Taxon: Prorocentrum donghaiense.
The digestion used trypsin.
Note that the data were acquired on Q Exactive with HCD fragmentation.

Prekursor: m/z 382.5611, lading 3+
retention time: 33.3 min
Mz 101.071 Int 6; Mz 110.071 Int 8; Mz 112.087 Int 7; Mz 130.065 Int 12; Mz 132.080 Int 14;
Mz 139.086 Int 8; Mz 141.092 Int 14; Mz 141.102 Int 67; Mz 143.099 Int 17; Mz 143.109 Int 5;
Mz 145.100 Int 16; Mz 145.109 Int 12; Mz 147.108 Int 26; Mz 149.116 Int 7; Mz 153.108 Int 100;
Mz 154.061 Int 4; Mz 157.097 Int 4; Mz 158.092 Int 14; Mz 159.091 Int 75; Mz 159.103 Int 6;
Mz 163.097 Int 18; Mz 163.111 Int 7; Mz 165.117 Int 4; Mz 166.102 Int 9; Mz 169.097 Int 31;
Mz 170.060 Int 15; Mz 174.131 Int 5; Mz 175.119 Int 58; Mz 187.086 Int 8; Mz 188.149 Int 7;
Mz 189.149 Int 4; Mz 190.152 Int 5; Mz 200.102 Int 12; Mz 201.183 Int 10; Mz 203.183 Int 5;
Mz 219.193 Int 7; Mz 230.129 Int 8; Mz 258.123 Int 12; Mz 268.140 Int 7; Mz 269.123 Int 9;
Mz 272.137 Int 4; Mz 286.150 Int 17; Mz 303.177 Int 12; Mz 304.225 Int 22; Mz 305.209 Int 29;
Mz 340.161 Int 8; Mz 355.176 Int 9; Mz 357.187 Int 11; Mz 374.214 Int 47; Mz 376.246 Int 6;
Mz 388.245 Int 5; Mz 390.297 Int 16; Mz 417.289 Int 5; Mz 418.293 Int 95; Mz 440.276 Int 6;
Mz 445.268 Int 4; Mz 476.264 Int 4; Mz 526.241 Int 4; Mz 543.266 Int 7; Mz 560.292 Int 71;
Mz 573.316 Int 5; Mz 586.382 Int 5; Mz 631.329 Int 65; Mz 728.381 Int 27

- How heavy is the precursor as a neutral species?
  From (m/z − 1.00728) × 3 we get 1144.661 Da.

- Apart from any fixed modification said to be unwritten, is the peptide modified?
  Yes, namely an iTRAQ 8-plex tag on the N-terminus.

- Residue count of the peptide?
  The peptide has 7 residues.

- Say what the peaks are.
    175.119 y1 +R
  303.177 y2 +Q
  374.214 y3 +A
  560.292 y4 +W
  631.329 y5 +A
  728.381 y6 +P
  418.293 b1 +[+304.2054]-L
  586.382 b3 +PA
  158.092 y1-NH3
  286.150 y2-NH3
  357.187 y3-NH3
  543.266 y4-NH3
  272.137 y4-NH3^2+
  390.297 a1
  141.102 internal-PA-CO
  169.097 internal-PA
  200.102 internal-AQ
  230.129 internal-AW-CO
  258.123 internal-AW
  355.176 internal-PAW
  101.071 Imm-Q
  112.087 Imm-R-NH3
  159.091 Imm-W

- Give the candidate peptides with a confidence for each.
  * [+304.2054]-LPAWAQR (prob. 99%)

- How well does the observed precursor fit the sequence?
  Calculated m/z: 382.5626; error: -3.9 ppm.

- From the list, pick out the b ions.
  b1 and b3.

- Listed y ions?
  y1, y2, y3, y4, y5 and y6.

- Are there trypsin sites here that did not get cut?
  No.